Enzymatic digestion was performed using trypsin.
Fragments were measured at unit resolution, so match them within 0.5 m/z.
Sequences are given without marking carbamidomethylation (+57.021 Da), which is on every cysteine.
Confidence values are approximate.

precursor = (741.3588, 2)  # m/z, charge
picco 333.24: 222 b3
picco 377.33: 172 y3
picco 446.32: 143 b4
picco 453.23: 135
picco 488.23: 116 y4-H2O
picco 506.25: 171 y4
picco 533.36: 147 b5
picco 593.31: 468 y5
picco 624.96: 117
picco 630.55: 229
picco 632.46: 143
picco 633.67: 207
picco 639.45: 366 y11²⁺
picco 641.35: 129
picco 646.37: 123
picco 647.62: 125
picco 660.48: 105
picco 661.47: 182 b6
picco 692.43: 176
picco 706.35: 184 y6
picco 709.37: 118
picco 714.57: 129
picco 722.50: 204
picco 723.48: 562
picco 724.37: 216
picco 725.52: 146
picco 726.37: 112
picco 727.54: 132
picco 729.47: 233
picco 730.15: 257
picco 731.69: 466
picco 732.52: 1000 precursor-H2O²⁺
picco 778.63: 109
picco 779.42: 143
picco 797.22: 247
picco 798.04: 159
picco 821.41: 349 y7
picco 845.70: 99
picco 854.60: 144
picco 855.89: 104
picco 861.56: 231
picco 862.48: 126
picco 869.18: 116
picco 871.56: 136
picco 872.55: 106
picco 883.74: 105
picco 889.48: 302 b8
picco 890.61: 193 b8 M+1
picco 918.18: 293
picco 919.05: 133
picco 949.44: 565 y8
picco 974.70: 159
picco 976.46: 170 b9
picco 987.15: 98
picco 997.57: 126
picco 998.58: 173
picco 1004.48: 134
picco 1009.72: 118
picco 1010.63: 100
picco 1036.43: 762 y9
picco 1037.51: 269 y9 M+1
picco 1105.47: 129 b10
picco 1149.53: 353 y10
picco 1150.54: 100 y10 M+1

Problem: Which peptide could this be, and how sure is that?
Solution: GFQLSQDLSETEK
Probability correct: 99%